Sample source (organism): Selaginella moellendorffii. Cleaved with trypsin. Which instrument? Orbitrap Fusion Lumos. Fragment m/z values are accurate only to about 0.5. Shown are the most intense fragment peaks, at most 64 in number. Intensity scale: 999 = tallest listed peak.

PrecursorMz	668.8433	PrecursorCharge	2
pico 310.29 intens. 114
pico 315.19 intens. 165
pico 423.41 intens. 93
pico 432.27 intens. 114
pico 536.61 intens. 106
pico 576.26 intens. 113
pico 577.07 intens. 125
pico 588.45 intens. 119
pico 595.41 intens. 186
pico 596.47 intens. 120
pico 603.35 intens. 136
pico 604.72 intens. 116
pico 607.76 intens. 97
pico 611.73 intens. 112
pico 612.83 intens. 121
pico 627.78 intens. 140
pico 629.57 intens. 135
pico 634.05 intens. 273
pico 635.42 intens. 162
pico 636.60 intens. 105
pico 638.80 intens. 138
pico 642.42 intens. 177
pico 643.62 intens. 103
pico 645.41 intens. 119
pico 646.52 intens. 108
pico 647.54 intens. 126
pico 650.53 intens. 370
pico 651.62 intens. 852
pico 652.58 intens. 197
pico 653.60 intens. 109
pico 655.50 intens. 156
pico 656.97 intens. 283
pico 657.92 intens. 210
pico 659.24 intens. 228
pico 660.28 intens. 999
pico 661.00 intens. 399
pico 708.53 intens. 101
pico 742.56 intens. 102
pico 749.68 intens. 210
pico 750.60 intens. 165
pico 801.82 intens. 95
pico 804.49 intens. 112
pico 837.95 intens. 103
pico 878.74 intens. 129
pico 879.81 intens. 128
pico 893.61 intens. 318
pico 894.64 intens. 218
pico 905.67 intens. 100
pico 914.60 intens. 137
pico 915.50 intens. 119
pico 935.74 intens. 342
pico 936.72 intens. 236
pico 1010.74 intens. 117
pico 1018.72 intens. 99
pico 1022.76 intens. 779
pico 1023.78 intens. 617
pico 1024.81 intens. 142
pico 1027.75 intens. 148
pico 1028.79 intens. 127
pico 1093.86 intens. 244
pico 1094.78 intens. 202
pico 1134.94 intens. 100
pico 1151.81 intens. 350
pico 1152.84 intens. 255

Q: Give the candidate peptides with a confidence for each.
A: NAESGEVNILYK
How sure: 99%
Other candidates: none

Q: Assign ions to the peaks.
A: [(310.29, "y2"), (315.19, "b3"), (423.41, "y3"), (536.61, "y4"), (588.45, "b6"), (650.53, "y5"), (660.28, "p-H2O(2+)"), (749.68, "y6"), (878.74, "y7"), (914.60, "b9"), (935.74, "y8"), (936.72, "y8 isotope"), (1022.76, "y9"), (1023.78, "y9 isotope"), (1027.75, "b10"), (1151.81, "y10"), (1152.84, "y10 isotope")]

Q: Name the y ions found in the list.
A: y2, y3, y4, y5, y6, y7, y8, y9 and y10.